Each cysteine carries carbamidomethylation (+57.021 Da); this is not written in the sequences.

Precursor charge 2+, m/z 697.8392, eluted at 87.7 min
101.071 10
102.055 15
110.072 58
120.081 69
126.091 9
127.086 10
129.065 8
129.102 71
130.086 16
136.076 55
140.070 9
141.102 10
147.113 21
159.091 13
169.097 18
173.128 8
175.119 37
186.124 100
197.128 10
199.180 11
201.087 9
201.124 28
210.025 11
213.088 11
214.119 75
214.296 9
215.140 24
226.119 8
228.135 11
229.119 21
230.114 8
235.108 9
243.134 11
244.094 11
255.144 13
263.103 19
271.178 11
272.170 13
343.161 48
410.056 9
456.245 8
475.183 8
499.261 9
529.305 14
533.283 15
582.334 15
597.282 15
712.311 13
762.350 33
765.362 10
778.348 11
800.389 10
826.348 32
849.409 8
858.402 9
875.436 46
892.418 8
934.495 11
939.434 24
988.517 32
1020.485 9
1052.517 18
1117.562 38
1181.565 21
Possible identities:
- NVELLNDQM[Oxidation]FR | 0.99
Mods: oxidation on M9; Molecular formula: C59H95N17O20S; Mass error: -1.5 ppm; Matched intensity: 49%; Order not fixed by the main ion series: N1-V2, Q8-F10
Assignments: a2 186.124, b2 214.119, imm(F) 120.081, b3 343.161, y7-CH4SO 875.436, y9-CH4SO 1117.562, y1 175.119, y6-CH4SO 762.350, y6 826.348, y8-CH4SO 988.517, y7 939.434, y9 1181.565, y8 1052.517, y4-CH4SO 533.283, y4 597.282, imm(E) 102.055, y5 712.311, imm(Q) 101.071, b4 456.245

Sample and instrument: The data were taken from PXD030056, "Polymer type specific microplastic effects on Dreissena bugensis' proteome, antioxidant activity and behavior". Sample source (organism): Dreissena rostriformis bugensis. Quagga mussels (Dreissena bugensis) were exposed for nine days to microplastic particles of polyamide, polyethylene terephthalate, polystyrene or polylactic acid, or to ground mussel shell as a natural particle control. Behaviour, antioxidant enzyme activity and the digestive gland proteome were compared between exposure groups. Digested with trypsin. Instrument = Q Exactive HF-X.